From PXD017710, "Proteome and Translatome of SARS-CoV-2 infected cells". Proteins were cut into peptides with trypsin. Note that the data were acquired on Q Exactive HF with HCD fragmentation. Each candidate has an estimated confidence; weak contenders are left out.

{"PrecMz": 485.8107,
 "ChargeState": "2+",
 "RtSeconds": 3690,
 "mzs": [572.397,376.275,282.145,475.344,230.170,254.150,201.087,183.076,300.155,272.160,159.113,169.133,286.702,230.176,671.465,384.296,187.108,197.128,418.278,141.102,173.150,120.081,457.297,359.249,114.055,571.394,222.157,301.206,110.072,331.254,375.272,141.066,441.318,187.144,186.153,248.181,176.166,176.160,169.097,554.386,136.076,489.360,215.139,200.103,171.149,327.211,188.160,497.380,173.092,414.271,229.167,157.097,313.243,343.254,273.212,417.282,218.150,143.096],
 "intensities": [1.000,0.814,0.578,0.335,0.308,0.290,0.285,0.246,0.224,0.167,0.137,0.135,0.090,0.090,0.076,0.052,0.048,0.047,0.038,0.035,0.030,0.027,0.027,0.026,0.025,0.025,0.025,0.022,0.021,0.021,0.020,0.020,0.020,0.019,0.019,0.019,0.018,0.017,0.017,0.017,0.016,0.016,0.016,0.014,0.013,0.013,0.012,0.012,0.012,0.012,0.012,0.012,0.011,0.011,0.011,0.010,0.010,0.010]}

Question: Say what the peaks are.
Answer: y_1 +K[+229.1629] 376.28 | y_2 +V 475.34 | y_3 +P 572.40 | y_4 +V 671.47 | b_1 +[+42.0106]-A 114.06 | b_2 +S 201.09 | b_3 +V 300.16 | y_1-NH3 359.25 | y_3-H2O 554.39 | b_2-H2O 183.08 | b_3-H2O 282.15 | a_2 173.09 | a_3 272.16 | int(SV-CO) 159.11 | int(SV-H2O) 169.10 | int(VP-CO) 169.13 | int(SV) 187.11 | int(VP) 197.13 | whole tag 230.17

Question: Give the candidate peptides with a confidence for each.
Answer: [+42.0106]-ASVVPVK[+229.1629]
P(correct): 99%

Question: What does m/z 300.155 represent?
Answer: It is b_3 at m/z 300.155: the first 3 residues (ASV), charge 1+.

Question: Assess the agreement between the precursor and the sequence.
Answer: Taking 485.8104 as the calculated m/z, the error equals +0.7 ppm.

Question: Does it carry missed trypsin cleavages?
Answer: No missed sites.